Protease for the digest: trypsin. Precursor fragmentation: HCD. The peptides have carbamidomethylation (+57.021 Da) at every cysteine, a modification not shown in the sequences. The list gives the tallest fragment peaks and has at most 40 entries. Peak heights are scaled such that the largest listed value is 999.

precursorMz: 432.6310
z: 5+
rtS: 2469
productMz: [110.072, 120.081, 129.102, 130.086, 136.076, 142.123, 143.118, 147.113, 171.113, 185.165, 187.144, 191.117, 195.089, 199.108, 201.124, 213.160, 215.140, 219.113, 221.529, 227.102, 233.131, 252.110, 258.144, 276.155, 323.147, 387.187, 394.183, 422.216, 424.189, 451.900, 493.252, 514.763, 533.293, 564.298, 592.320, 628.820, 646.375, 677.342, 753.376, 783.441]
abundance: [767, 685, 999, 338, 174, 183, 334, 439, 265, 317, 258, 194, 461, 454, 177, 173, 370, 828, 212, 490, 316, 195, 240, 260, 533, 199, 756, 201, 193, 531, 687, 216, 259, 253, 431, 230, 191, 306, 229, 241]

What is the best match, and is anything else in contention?
1. GHQAVVLTPEVNMHIKEEK, almost certain

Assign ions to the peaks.
110.07 [immonium H], 129.10 [y1-H2O], 130.09 [y1-NH3], 143.12 [internal-AV-CO], 147.11 [y1], 171.11 [internal-AV], 185.17 [internal-VL-CO], 187.14 [internal-LT-CO], 195.09 [b2], 199.11 [internal-TP], 213.16 [internal-VL], 215.14 [internal-LT], 227.10 [internal-PE], 258.14 [y2-H2O], 276.16 [y2], 323.15 [b3], 387.19 [y3-H2O], 394.18 [b4], 451.90 [y11^3+], 493.25 [b5], 514.76 [y8^2+], 533.29 [y4], 564.30 [y9^2+], 592.32 [b6], 628.82 [y10^2+], 646.38 [y5], 677.34 [y11^2+], 783.44 [y6]